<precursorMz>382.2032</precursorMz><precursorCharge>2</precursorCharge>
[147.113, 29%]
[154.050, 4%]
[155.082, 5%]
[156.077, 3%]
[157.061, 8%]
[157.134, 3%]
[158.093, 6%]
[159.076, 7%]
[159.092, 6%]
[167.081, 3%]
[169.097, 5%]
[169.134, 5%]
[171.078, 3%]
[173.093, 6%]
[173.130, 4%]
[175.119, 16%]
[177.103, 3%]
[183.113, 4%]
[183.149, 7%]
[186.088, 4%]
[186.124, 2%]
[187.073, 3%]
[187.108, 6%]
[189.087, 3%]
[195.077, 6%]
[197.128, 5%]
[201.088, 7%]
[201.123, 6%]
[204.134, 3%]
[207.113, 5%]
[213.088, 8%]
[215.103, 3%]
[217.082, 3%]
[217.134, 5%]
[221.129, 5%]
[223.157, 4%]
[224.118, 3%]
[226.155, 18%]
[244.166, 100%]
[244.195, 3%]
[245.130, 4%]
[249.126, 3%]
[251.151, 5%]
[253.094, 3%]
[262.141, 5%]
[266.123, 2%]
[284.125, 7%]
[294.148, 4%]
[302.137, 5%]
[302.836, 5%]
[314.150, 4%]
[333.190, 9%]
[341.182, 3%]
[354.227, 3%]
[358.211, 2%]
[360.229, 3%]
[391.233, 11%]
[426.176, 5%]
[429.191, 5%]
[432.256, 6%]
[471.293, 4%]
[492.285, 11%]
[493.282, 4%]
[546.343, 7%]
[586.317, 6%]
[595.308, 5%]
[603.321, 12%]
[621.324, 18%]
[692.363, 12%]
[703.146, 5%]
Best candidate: AAETFPK - 99%
Monoisotopic mass: 762.3912 Da | Precursor mass error: +0.8 ppm | Share of listed intensity explained: 42% | Bond coverage: 6 of 6 | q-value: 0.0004 | From protein: Transcription factor Gibbin (AHDC1, Q5TGY3) | Taxon: Homo sapiens | Order not shown by the fragments: none
Explained peaks:
147.113: y1
244.166: y2
391.233: y3
492.285: y4
621.324: y5
692.363: y6
226.155: y2-H2O
284.125: internal-AET-H2O
302.137: internal-AET

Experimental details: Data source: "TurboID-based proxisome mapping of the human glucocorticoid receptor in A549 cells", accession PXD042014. Sample source (organism): Homo sapiens. Proteins were digested with trypsin. The mass spectrometer used was Q Exactive HF, with HCD as the fragmentation method.